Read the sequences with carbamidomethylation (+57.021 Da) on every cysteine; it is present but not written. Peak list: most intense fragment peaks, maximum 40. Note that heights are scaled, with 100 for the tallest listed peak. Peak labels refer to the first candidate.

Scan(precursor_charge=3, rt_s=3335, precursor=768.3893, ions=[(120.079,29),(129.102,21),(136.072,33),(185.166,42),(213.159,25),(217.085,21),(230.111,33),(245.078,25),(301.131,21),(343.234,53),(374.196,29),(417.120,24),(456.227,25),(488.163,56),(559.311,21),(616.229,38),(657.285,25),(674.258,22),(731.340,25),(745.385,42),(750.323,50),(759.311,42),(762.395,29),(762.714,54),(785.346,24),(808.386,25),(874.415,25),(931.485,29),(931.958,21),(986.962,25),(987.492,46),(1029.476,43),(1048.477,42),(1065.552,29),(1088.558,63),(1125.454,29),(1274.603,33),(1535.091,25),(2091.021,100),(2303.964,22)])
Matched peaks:
mz,ion
343.234,y(3) +PVK
559.311,y(5) +SE
745.385,y(7) +GE
874.415,y(8) +E
987.492,y(9) +I
1088.558,y(10) +T
1274.603,y(11) +W
2091.021,y(18)
213.159,b(2) +LV
1029.476,b(18)^2
129.102,y(1)-H2O
986.962,y(17)-NH3^2
185.166,a(2)
762.395,precursor-H2O^3
762.714,precursor-NH3^3
301.131,YH internal
Plausible peptides: {"LVTQTSVYHWTIEGESEPVK": "high"}
Molecular formula: C104H159N25O34 | Theoretical neutral mass: 2302.1481 Da | Precursor mass error: -0.9 ppm | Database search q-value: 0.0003 | Neutral mass: 2302.146 Da | Specificity: one end was not made by the enzyme

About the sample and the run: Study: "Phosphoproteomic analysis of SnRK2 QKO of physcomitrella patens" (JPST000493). Recorded for this sample: organism: Physcomitrella patens. Proteins were subjected to digestion with trypsin. Tandem mass spectra were obtained on TripleTOF 5600.